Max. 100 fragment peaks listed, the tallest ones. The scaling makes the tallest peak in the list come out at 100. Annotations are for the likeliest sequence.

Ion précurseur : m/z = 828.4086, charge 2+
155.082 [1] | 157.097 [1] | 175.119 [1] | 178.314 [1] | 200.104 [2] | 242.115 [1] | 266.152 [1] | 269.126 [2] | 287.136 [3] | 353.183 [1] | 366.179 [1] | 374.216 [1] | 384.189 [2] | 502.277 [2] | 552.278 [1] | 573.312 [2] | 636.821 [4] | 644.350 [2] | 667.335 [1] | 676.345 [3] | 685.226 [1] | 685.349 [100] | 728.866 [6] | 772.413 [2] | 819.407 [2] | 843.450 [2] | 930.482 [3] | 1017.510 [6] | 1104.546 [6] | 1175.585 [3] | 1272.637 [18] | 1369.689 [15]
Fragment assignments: y1 at 175.119; y4 at 374.216; y6 at 502.277; y7 at 573.312; y8 at 644.350; y9 at 772.413; y10 at 843.450; y11 at 930.482; y12 at 1017.510; y13 at 1104.546; y14 at 1175.585; y15 at 1272.637; y15++ at 636.821; y16 at 1369.689; y16++ at 685.349; y17++ at 728.866; b3 at 200.104; b4 at 287.136; b5 at 384.189; b7 at 552.278; y16-H2O++ at 676.345; b4-H2O at 269.126; b5-H2O at 366.179; p-H2O++ at 819.407; internal PPA at 266.152; internal ASPP at 353.183
Likeliest peptide: GAASPPASSSAQAAGAGAAR
Confidence: high, 99%
Modified residues: none; Formula: C66H110N24O26; Monoisotopic mass: 1654.8023 Da; Mass error: +0.2 ppm; Share of listed intensity explained: 96%; Backbone bonds with an ion: 14 of 19; Protein: BY PROTMAP: gi|472585579|gb|EMS23130.1| nucleoprotein TPR [Rhodosporidium toruloides NP11] gi|647400737|emb|CDR46462.1| RHTO0S12e04720g1_1 [Rhodosporidium toruloides] (FGENESH: predicted gene_14.70, A0A0K3CLX6); Protein positions: 1880-1899; Protein's organism: Rhodotorula toruloides; Neutral mass: 1654.803 Da; Stretches of unproven order: G1-A3, G15-A16, G17-A19

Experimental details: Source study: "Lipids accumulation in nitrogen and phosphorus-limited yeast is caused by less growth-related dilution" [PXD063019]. Species listed for the study: Yarrowia lipolytica and Rhodotorula toruloides. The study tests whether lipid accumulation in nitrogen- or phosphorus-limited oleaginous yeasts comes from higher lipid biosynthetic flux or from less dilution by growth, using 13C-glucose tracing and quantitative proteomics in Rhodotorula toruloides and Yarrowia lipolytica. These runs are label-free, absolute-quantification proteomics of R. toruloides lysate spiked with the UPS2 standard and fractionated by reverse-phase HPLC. Sample details: strain: IFO0880; material: cells; method: label-free data-dependent acquisition, Orbitrap Fusion Lumos. Digestion protease: trypsin. Ions fragmented via HCD.